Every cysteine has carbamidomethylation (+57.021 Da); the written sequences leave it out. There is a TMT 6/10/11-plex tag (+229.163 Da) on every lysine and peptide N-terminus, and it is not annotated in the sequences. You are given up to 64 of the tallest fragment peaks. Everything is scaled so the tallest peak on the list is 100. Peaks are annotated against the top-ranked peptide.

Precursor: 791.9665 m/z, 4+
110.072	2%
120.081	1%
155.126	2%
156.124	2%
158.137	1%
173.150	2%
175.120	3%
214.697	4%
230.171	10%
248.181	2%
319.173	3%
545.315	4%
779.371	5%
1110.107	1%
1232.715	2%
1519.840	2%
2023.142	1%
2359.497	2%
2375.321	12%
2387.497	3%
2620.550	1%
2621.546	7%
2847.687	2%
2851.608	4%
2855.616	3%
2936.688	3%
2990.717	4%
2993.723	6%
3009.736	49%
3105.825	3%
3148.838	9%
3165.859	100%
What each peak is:
m/z 175.120: y1 +R
m/z 319.173: y3 +SG
m/z 779.371: y7
m/z 2620.550: y18
m/z 545.315: b3 +SLD
m/z 120.081: immonium F
m/z 230.171: cleaved tag
First choice: SLDGKAIKVEQATKPSFESGR (prob. 60%)

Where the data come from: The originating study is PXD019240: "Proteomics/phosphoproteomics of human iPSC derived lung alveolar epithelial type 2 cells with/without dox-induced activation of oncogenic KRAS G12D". The analysed material came from Homo sapiens. Experimental condition: strain: iPSC line with NKX2-1 GFP and SFTPC tdTomato reporters; material: iPSC-derived alveolar epithelial type 2 cells; genotype: doxycycline-inducible KRAS G12D in AAVS1; extract: whole proteome; tmt mix: doxycycline vs vehicle. The enzyme used for digestion was trypsin. These spectra were measured on Q Exactive HF-X. Where isotope peaks gave a fragment's charge, it was converted to its singly charged m/z.